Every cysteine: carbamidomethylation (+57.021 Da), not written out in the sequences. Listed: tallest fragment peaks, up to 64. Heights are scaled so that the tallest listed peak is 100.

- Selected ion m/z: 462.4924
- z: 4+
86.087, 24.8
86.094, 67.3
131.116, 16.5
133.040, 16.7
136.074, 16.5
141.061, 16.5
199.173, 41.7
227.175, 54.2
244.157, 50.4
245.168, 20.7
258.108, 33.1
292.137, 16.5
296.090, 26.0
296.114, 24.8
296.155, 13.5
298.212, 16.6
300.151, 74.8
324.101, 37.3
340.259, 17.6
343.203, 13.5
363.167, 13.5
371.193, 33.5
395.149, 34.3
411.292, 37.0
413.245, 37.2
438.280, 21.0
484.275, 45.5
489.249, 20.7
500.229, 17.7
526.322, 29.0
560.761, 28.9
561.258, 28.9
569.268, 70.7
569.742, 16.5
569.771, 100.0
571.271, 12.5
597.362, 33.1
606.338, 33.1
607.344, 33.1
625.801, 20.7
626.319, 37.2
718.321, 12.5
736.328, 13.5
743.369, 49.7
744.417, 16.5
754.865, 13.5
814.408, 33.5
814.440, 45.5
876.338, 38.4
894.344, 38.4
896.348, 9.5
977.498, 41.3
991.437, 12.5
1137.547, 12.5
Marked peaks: 743.37 y6; 814.41 y7; 977.50 y8; 489.25 y8^2; 569.27 y9^2; 625.80 y10^2; 227.18 b2; 340.26 b3; 411.29 b4; 526.32 b5; 597.36 b6; 258.11 internal-ADA; 298.21 internal-ILA; 363.17 internal-TFN; 371.19 internal-LADA; 86.09 immonium L/I; 136.07 immonium Y; 569.77 y9^2 isotope
Candidate: LILADALCYAHTFNPK, very strong, 99%
Molecular formula: C85H131N21O23S | Explained intensity: 42% | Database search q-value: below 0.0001 | Protein: Cytosol aminopeptidase (LAP3, P28838) | Location: 369-384 | Neutral mass: 1845.940 Da | Residues whose order the peaks leave open: H11-K16

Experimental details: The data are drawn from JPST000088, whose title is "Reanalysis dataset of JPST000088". The origin of the sample is Homo sapiens. Raw data were re-searched with three search engines and a combined score under target-decoy FDR control. Runs are repeated analyses of the same fibroblast line, with no experimental groups. The proteins were cleaved with trypsin. The spectra were recorded on TripleTOF 5600.